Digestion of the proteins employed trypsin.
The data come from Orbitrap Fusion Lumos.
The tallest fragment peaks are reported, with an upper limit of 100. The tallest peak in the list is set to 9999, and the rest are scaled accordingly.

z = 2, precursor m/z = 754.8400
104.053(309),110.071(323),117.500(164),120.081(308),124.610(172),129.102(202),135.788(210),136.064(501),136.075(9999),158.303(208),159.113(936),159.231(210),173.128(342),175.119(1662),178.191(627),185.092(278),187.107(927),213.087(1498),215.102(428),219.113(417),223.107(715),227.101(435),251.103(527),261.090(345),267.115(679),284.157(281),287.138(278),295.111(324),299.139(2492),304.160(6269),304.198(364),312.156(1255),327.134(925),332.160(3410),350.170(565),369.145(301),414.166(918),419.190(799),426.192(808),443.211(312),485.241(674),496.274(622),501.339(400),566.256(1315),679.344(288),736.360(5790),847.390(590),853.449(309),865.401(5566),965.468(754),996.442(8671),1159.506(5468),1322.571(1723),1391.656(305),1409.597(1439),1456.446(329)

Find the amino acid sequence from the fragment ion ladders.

Precursor neutral mass is 1507.665 Da (m/z 754.8400, charge state 2+).

y fragments, read from the C-terminus, starting with one water and one proton (19.018):
y1 175.119: +156.101 = R
y2 304.160: +129.041 = E
y3 419.190: +115.030 = D
y4 566.256: +147.066 = F
y5 679.344: +113.088 = L/I
y6 736.360: +57.016 = G
y7 865.401: +129.041 = E
y8 996.442: +131.041 = M
y9 1159.506: +163.064 = Y
y10 1322.571: +163.065 = Y
y11 1409.597: +87.026 = S
MH+ minus the last y ion: 99.08 = V

Here is the b series, read from the N-terminus and starting from a proton (1.007):
b2 187.107: +186.100 = maybe S + V; order not shown
b3 350.170: +163.063 = Y

The matching sequence is VSYYMEGLFDER, which has a calculated mass of 1507.665 Da. These steps cannot tell L from I.

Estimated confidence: near certain
Labelled peaks: 175.119 y1, 304.160 y2, 419.190 y3, 566.256 y4, 679.344 y5, 736.360 y6, 865.401 y7, 996.442 y8, 1159.506 y9, 1322.571 y10, 1409.597 y11, 187.107 b2, 350.170 b3, 847.390 y7-H2O, 332.160 b3-H2O, 159.113 a2, 223.107 SY-CO internal, 251.103 SY internal, 261.090 ME internal, 267.115 YM-CO internal, 295.111 YM internal, 299.139 YY-CO internal, 327.134 YY internal, 414.166 SYY internal, 104.053 immonium M, 120.081 immonium F, 136.075 immonium Y